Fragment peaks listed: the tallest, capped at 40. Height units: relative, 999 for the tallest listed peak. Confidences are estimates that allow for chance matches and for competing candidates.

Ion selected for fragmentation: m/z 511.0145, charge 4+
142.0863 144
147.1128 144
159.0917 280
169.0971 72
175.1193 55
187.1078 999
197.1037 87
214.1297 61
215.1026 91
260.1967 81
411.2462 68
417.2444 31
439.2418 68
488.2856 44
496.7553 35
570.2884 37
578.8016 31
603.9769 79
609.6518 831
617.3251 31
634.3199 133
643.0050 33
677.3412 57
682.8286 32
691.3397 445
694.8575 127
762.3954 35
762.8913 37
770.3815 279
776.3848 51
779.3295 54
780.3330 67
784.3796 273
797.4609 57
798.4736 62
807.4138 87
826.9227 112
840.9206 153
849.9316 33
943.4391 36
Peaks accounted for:
  147.1128 y1+
  260.1967 y2+
  694.8575 y11++
  609.6518 y15+++
  215.1026 b2+
  807.4138 b8+
  677.3412 b12++
  187.1078 a2+
  214.1297 internal GR
  439.2418 internal GRPQ
  159.0917 imm(W)
Match: DVGRPQPGRENFQNWLK (0.90)
Mods: none
Monoisotopic mass: 2040.0290 Da
Share of listed intensity explained: 52%
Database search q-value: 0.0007
Protein: Transgelin-2 (TAGLN2, P37802)
Position in protein: 41-57
Species: Homo sapiens
Observed mass: 2040.029 Da
Order not shown by the fragments: D1-V2, G3-Q6, P7-G8, R9-F12, Q13-W15

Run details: The biological material was derived from Homo sapiens. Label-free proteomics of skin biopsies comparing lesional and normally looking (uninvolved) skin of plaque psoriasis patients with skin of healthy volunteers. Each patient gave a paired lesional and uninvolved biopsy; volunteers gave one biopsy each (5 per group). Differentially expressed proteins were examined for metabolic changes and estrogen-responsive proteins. Recorded for this sample: material: healthy skin; clinical group: healthy volunteer. Protease used: trypsin. Spectra were recorded on Q Exactive using HCD fragmentation.